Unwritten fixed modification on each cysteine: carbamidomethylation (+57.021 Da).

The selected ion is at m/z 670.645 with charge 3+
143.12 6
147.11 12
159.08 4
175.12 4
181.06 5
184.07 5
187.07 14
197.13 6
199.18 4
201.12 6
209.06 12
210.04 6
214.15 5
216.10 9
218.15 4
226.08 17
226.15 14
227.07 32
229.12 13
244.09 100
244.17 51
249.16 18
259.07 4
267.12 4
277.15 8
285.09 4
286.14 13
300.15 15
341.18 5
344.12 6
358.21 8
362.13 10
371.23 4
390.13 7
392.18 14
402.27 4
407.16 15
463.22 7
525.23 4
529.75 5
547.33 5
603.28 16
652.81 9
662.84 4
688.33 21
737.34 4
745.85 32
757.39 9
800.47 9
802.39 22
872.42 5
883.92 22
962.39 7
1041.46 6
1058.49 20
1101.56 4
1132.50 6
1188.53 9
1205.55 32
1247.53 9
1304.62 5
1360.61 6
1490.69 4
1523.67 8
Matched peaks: 147.11 [y1 +K], 244.17 [y2 +P], 358.21 [y3 +N], 757.39 [y6 +RNE], 872.42 [y7 +D], 1058.49 [y9 +GE], 529.75 [y9++], 1205.55 [y10 +F], 603.28 [y10++], 1304.62 [y11 +V], 652.81 [y11++], 688.33 [y12++ +A], 1490.69 [y13 +D], 745.85 [y13++], 802.39 [y14++ +L], 883.92 [y15++ +Y], 244.09 [b2 +DQ], 407.16 [b3 +Y], 1523.67 [b13], 226.15 [y2-H2O], 341.18 [y3-NH3], 1041.46 [y9-NH3], 1188.53 [y10-NH3], 737.34 [y13-NH3++], 226.08 [b2-H2O], 227.07 [b2-NH3], 390.13 [b3-NH3], 216.10 [a2], 159.08 [internal DA-CO], 187.07 [internal DA], 201.12 [internal LD-CO], 229.12 [internal LD], 249.16 [internal YL-CO], 277.15 [internal YL], 286.14 [internal DAV], 300.15 [internal LDA], 392.18 [internal YLD], 463.22 [internal YLDA]
Sequence: DQYLDAVFGEDRNENPK (99%)
Modified residues: none; Chemical formula: C86H128N24O32; Theoretical neutral mass: 2008.9126 Da; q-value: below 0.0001; Protein match: Multifunctional fusion protein (msrA, B6EQ87); Stretches of unproven order: D1-Q2, G9-E10, R12-N13

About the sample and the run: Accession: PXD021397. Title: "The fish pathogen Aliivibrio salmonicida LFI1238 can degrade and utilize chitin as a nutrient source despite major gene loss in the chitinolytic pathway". This one is from Aliivibrio salmonicida LFI1238. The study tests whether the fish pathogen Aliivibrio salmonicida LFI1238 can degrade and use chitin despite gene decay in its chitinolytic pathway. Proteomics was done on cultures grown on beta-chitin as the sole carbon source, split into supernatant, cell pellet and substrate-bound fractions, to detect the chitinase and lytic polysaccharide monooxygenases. Sample conditions: strain: LFI1238; medium: minimal medium with 1% beta-chitin as sole carbon source; time: mid-exponential phase. The peptides result from digestion with trypsin. MS instrument: Q Exactive | fragmentation: HCD.